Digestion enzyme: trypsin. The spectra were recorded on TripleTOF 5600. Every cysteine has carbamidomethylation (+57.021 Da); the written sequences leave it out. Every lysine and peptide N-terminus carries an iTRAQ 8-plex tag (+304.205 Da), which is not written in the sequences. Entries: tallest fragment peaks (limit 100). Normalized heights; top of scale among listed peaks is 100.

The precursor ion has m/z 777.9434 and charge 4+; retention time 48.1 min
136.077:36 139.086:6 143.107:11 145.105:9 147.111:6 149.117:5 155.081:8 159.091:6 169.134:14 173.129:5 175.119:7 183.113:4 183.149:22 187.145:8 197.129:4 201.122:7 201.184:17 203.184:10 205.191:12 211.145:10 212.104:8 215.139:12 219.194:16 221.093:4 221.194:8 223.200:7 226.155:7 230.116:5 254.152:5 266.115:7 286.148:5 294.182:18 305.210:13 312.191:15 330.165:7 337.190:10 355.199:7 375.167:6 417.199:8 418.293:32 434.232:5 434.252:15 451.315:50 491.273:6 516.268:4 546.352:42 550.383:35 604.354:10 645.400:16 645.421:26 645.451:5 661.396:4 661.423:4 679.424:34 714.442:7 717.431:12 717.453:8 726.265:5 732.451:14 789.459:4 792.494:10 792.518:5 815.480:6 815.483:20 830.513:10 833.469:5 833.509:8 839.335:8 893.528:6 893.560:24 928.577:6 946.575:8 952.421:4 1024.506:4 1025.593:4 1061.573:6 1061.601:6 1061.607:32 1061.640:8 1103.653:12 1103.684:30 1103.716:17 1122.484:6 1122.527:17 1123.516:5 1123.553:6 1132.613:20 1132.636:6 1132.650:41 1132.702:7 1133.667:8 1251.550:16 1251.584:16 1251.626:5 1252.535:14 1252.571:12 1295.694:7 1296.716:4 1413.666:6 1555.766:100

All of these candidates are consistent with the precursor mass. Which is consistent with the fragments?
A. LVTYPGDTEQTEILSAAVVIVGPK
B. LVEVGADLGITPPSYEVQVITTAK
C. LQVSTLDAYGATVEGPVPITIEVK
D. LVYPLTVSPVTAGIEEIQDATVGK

LQVSTLDAYGATVEGPVPITIEVK, labeled C. b and y ions matched to peaks: 3 for A, 3 for B, 15 for C and 3 for D.

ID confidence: 99%
Assigned peaks: 136.077 -> immonium Y, 305.210 -> cleaved tag, 312.191 -> int. PIT, 330.165 -> int. TLD, 418.293 -> b1, 451.315 -> y1, 546.352 -> b2, 550.383 -> y2, 645.421 -> b3, 661.423 -> y3-H2O, 679.424 -> y3, 714.442 -> b4-H2O, 732.451 -> b4, 792.518 -> y4, 815.483 -> b5-H2O, 833.509 -> b5, 893.560 -> y5, 928.577 -> b6-H2O, 946.575 -> b6, 1061.607 -> b7, 1103.684 -> y7, 1132.650 -> b8, 1295.694 -> b9